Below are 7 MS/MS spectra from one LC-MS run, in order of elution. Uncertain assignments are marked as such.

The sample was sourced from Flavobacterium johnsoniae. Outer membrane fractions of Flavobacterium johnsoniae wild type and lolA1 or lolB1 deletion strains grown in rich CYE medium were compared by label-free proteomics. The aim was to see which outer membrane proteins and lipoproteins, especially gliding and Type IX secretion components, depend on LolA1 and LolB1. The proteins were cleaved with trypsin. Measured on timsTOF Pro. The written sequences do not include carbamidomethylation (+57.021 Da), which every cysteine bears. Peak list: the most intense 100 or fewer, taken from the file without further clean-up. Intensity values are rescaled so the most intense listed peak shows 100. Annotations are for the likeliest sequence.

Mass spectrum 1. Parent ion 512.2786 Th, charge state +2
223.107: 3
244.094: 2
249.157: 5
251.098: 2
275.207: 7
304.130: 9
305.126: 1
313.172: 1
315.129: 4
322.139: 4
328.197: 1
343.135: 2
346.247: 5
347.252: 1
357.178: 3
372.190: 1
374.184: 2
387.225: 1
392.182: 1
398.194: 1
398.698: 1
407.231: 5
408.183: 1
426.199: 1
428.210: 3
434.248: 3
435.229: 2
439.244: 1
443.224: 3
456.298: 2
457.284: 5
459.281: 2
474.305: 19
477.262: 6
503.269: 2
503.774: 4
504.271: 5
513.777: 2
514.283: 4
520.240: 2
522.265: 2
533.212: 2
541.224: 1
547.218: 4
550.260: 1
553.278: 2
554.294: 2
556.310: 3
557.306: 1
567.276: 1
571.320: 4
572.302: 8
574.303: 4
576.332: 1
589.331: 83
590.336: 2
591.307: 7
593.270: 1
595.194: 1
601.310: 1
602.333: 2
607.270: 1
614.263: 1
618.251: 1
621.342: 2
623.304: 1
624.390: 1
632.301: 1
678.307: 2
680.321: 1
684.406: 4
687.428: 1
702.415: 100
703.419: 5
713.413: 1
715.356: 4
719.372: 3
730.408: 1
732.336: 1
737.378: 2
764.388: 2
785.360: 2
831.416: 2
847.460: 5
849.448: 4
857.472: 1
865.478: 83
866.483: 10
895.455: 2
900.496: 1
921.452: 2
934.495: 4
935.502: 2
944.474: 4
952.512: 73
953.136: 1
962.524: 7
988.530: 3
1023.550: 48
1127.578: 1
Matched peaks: y2 +KK at 275.207; y3 +A at 346.247; y4 +Q at 474.305; y5 +D at 589.331; y6 +I at 702.415; y7 +Y at 865.478; y8 +S at 952.512; b3 +ASY at 322.139; b4 +I at 435.229; b5 +D at 550.260; b6 +Q at 678.307; y4-NH3 at 457.284; y5-H2O at 571.320; y5-NH3 at 572.302; y6-H2O at 684.406; y7-H2O at 847.460; y8-H2O at 934.495; b3-H2O at 304.130; a4 at 407.231; parent-H2O++ at 503.269; parent-NH3++ at 503.774; parent at 1023.550; int DQ at 244.094; int DQA at 315.129; int QAK at 328.197; int IDQ at 357.178; int YID at 392.182; int DQAK at 443.224; int YIDQ at 520.240; y3 isotope at 347.252; y5 isotope at 590.336; y6 isotope at 703.419; y7 isotope at 866.483; y8-H2O isotope at 935.502
First choice: ASYIDQAKK (secure, 99%)
Formula: C45H74N12O15
Precursor mass error: +2.9 ppm
Precursor neutral mass: 1022.543 Da
Order not fixed by the main ion series: none

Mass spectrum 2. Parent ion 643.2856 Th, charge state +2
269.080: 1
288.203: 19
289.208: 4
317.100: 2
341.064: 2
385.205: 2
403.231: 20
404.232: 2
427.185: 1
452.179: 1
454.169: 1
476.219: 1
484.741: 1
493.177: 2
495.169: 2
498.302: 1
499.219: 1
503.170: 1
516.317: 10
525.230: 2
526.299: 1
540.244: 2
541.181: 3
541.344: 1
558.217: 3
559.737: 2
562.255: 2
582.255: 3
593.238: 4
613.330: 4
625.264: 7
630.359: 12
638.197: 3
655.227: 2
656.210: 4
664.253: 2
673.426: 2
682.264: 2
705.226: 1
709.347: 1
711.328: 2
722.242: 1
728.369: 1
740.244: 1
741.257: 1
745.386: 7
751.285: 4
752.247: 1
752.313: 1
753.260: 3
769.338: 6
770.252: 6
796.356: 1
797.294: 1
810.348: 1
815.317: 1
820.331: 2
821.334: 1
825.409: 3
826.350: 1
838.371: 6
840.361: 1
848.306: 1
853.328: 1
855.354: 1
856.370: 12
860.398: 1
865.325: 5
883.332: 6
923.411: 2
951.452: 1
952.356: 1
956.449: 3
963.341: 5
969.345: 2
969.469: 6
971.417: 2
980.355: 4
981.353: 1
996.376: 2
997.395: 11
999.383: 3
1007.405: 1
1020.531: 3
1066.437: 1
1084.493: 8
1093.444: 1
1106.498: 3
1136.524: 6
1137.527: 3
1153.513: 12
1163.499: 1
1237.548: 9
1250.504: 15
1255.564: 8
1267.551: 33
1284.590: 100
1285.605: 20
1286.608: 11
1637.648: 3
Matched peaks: y2 +LR at 288.203; y3 +D at 403.231; y4 +L at 516.317; y5 +N at 630.359; y6 +D[Cation:Al] at 769.338; y7 +S at 856.370; y8 +I at 969.469; y9 +D at 1084.493; b6 at 656.210; b7 +N at 770.252; b8 +L at 883.332; y4-H2O at 498.302; y5-NH3 at 613.330; y6-NH3 at 752.313; y7-H2O at 838.371; y8-H2O at 951.452; y8-H2O++ at 476.219; y10-H2O at 1153.513; b5-H2O at 499.219; b6-H2O at 638.197; b7-H2O at 752.247; b8-H2O at 865.325; b9-H2O at 980.355; b10-H2O at 1093.444; y2 isotope at 289.208; y3 isotope at 404.232; b9-H2O isotope at 981.353
First choice: NSDISDNLDLR + an aluminium ion in place of three protons (+23.958 Da) (site open) (probable, 90%)
Precursor neutral mass: 1284.557 Da

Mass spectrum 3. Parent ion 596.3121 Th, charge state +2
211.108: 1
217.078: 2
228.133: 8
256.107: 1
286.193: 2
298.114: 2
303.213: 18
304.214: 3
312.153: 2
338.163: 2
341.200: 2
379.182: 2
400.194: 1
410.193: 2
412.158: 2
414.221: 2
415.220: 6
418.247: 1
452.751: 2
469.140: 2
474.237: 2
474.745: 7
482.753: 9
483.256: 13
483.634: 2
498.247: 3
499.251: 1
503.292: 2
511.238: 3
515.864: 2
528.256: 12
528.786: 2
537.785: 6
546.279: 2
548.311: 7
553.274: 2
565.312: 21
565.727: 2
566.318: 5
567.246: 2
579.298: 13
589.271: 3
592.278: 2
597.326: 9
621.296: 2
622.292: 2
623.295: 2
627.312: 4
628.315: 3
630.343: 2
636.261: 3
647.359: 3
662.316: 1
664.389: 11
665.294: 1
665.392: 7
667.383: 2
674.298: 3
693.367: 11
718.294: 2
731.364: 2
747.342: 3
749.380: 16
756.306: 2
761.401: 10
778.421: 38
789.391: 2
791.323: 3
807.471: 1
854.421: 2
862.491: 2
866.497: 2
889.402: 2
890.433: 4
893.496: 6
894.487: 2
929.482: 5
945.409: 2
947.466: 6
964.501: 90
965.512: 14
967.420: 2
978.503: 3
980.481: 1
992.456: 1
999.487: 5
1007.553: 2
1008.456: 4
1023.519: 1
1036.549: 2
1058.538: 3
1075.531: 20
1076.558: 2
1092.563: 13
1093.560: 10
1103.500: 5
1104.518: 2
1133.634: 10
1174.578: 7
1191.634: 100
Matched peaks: y2 +KR at 303.213; y3 +D at 418.247; y4 +F at 565.312; y5 +V at 664.389; y6 +N at 778.421; y7 +W at 964.501; y7++ at 482.753; y8 +Q at 1092.563; b2 +VQ at 228.133; b3 +W at 414.221; b4 +N at 528.256; y2-NH3 at 286.193; y5-NH3 at 647.359; y6-NH3 at 761.401; y7-NH3 at 947.466; y7-NH3++ at 474.237; y8-NH3 at 1075.531; y8-H2O++ at 537.785; b2-NH3 at 211.108; b4-NH3 at 511.238; b8-H2O at 999.487; parent at 1191.634; y2 isotope at 304.214; y4 isotope at 566.318; y5 isotope at 665.392; y7 isotope at 965.512; y8 isotope at 1093.560
First choice: VQWNVFDKR (probable, 90%)
Formula: C55H82N16O14
Precursor mass error: -8.4 ppm
Protein's organism: Flavobacterium johnsoniae
Precursor neutral mass: 1190.610 Da
Order not fixed by the main ion series: K8-R9

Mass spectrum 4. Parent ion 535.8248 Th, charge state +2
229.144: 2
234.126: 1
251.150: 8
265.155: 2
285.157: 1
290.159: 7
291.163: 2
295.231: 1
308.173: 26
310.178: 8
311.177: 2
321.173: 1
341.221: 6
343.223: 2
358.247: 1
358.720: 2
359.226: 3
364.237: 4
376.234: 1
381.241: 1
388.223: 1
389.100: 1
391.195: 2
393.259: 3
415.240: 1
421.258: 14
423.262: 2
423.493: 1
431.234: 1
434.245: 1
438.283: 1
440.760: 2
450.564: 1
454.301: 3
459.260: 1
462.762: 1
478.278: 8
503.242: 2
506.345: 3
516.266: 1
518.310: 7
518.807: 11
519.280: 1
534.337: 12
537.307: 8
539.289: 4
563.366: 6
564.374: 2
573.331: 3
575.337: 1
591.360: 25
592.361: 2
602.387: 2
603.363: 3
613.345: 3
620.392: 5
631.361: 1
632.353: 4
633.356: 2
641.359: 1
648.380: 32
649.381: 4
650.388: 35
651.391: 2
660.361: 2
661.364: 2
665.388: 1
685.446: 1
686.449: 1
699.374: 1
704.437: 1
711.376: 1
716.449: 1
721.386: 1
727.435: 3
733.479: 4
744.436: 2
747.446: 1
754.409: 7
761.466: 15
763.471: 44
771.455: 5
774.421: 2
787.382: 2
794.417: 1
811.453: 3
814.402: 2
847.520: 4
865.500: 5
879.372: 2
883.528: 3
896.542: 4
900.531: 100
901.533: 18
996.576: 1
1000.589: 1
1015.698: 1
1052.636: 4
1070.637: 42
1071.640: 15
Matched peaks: y2 +YK at 310.178; y3 +L at 423.262; y5 +IN at 650.388; y6 +I at 763.471; y7 +H at 900.531; b3 +GIH at 308.173; b4 +I at 421.258; b6 +IN at 648.380; b7 +L at 761.466; b7++ at 381.241; b8++ +Y at 462.762; y8-NH3 at 996.576; b3-H2O at 290.159; b6-NH3 at 631.361; b7-NH3 at 744.436; a4 at 393.259; a6 at 620.392; parent at 1070.637; int IH at 251.150; int IIN at 341.221; int IHI at 364.237; int NLY at 391.195; int IINL at 454.301; int HIIN at 478.278; b3-H2O isotope at 291.163; b6 isotope at 649.381; y5 isotope at 651.391; y7 isotope at 901.533; parent isotope at 1071.640
First choice: GIHIINLYK (secure, 99%)
Formula: C51H83N13O12
Precursor mass error: +6.2 ppm
Protein's organism: Flavobacterium johnsoniae
Precursor neutral mass: 1069.635 Da
Order not fixed by the main ion series: G1-I2, I5-N6

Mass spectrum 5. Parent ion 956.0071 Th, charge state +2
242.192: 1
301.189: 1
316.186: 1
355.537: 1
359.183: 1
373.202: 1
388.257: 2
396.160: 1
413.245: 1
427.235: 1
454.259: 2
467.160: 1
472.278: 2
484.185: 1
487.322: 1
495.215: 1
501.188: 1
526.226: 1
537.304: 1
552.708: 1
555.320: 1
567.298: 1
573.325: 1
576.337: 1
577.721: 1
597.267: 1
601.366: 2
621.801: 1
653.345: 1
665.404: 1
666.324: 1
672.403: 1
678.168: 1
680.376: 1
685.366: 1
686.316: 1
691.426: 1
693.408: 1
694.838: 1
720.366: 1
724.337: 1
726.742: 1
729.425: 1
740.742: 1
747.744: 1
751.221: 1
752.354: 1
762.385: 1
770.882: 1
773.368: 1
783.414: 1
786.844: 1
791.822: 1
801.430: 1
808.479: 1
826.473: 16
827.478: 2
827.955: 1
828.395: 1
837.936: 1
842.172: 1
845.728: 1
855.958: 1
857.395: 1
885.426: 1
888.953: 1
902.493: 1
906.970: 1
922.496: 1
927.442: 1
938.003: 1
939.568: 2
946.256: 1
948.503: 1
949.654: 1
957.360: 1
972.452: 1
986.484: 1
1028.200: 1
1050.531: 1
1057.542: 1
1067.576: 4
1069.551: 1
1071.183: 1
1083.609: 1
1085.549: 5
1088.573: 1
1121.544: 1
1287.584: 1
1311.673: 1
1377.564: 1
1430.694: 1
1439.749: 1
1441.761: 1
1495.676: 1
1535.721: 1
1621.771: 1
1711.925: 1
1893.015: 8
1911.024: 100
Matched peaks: y3 +QIK at 388.257; y4 +V at 487.322; y5 +N at 601.366; y6 +A at 672.403; y7 +G at 729.425; y8 +P at 826.473; y9 +L at 939.568; y11 +GS at 1083.609; y15 at 1439.749; y15++ at 720.366; y18++ +GTI at 855.958; b5 at 472.278; b6 +T[Dehydrated] at 555.320; b10 at 885.426; b11 +S at 972.452; b12 +L at 1085.549; b5-H2O at 454.259; b6-H2O at 537.304; parent at 1911.024; y8 isotope at 827.478
First choice: VTGTIT[Dehydrated]DGTGSLPGANVQIK (outside chance, 10%); VTGTITDGT[Dehydrated]GSLPGANVQIK (outside chance, 10%); VTGTITDGTGS[Dehydrated]LPGANVQIK (outside chance, 10%); VTGTITD[Dehydrated]GTGSLPGANVQIK (outside chance, 10%)
The site of the modification is ambiguous.
Precursor neutral mass: 1910.000 Da

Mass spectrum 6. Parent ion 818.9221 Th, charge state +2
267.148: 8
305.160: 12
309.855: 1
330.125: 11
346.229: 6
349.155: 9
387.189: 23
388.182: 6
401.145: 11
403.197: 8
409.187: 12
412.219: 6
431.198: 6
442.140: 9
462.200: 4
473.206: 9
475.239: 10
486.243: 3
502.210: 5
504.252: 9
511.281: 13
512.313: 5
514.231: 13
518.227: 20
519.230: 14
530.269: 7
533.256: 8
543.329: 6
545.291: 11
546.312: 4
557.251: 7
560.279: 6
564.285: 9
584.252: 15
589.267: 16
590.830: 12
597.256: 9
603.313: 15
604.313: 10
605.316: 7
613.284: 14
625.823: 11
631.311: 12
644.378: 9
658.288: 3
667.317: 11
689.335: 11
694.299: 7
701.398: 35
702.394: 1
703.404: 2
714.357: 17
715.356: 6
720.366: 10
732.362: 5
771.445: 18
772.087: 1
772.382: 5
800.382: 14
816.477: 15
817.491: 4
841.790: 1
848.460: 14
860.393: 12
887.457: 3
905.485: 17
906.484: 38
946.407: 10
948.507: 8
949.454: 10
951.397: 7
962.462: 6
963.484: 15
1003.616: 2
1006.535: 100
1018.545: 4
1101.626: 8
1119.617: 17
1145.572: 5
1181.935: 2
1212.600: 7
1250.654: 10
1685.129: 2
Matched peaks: y6 at 644.378; y7 +G at 701.398; y8 +F at 848.460; y9 +G at 905.485; y10 +T at 1006.535; y11 +I at 1119.617; y12 +M at 1250.654; y12++ at 625.823; b4 at 387.189; b5 +M at 518.227; b6 +I at 631.311; b7 +T at 732.362; y11-H2O at 1101.626; b7-H2O at 714.357; b12-H2O at 1145.572; int ADMI at 431.198; b5 isotope at 519.230; b7-H2O isotope at 715.356
First choice: TVADMITGFGVAEAVR (probable, 90%)
Formula: C71H117N19O23S
Precursor mass error: +0.4 ppm
Precursor neutral mass: 1635.830 Da
Order not fixed by the main ion series: T1-D4, V11-R16

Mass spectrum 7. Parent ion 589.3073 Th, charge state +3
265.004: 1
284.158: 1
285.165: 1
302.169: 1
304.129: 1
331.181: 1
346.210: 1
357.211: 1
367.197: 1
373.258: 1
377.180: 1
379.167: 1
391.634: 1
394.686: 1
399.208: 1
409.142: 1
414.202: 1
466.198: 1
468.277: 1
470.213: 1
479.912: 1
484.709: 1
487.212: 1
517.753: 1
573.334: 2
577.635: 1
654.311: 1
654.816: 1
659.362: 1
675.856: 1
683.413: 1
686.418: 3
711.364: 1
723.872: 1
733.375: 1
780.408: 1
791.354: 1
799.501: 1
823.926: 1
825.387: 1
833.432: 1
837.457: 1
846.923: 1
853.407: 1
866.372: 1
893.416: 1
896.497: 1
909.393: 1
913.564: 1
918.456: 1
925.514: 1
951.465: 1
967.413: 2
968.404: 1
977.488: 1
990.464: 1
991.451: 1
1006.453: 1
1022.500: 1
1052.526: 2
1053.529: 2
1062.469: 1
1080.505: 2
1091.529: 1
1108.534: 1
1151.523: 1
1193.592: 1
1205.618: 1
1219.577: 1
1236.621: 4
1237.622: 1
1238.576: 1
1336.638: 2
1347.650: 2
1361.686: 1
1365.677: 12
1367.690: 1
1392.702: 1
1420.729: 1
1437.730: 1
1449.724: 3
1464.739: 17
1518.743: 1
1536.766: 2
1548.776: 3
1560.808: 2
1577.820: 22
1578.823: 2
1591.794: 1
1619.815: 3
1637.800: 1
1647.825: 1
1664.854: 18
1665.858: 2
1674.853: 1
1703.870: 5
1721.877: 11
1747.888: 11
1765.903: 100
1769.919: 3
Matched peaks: y3 +QAK at 346.210; y5 +NL at 573.334; y6 +L at 686.418; y7 +I at 799.501; y11 at 1236.621; y12 +E at 1365.677; y13 +V at 1464.739; y14 +L at 1577.820; y15 +S at 1664.854; b3 +TSL at 302.169; b9 at 967.413; b10 +I at 1080.505; b11 +L at 1193.592; b13 +NL at 1420.729; b14 +Q at 1548.776; b15 +A at 1619.815; y12-H2O at 1347.650; y13-H2O++ at 723.872; y14-NH3 at 1560.808; y14-H2O++ at 780.408; y15-NH3 at 1647.825; y15-H2O++ at 823.926; b3-H2O at 284.158; b10-H2O at 1062.469; parent at 1765.903; y11 isotope at 1237.622; y14 isotope at 1578.823; y15 isotope at 1665.858
First choice: TSLVEGVENILNLQAK with a potassium ion in place of a proton (+37.956 Da) (unlocalised) (probable, 90%)
Protein's organism: Flavobacterium johnsoniae
Precursor neutral mass: 1764.900 Da